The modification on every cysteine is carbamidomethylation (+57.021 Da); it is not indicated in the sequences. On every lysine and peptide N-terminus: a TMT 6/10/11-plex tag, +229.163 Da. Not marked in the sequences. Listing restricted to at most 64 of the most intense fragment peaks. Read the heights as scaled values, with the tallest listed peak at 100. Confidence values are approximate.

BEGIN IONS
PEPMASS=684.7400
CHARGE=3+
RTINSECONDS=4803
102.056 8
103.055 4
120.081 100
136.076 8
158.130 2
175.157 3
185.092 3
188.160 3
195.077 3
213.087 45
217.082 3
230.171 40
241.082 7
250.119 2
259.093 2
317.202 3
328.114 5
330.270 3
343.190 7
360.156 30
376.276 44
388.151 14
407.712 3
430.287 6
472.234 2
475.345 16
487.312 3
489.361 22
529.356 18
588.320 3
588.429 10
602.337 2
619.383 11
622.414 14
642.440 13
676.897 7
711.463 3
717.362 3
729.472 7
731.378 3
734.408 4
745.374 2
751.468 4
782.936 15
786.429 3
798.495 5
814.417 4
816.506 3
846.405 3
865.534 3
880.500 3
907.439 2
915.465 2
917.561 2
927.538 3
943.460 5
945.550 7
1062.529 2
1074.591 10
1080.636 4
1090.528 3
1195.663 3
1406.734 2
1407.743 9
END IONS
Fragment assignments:
y1 +K: 376.276
y2 +I: 489.361
y3 +V: 588.429
y5 +NY: 865.534
b1 +S: 317.202
b2 +I: 430.287
b3 +V: 529.356
b4 +L: 642.440
b5 +S: 729.472
b6 +S: 816.506
b7 +E: 945.550
b8 +E: 1074.591
b5-H2O: 711.463
b6-H2O: 798.495
b7-H2O: 927.538
Imm-E: 102.056
Imm-Y: 136.076
cleaved tag: 230.171
ID: SIVLSSEEINYVIK
Conf.: 99%
Modifications: only the fixed ones
Mass error: +3.0 ppm
Intensity explained: 36%
Backbone bonds with an ion: 12 of 13
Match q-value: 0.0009
Order not fixed by the main ion series: N10-Y11

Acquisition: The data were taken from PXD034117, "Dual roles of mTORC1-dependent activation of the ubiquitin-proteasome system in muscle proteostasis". The sample is from Mus musculus. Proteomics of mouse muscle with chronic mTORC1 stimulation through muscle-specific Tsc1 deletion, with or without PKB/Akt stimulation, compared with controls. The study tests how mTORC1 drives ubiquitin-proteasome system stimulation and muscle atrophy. Experimental condition: material: skeletal muscle. Digestion enzyme: trypsin. Instrument | Q Exactive HF.